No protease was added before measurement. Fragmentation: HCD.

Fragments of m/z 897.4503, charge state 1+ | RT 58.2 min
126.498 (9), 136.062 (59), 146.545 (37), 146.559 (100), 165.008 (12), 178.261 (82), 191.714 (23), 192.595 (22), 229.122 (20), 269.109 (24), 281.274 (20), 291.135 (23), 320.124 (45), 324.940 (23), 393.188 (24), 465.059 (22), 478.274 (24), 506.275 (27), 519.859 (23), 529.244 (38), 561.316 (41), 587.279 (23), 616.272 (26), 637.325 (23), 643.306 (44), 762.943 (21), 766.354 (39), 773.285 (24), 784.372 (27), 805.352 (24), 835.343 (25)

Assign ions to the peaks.
y4	529.244
y5 +S	616.272
y7 +PA	784.372
b5	506.275
b6 +M	637.325
b7 +E	766.354

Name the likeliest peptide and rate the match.
  LPASHMEL 98%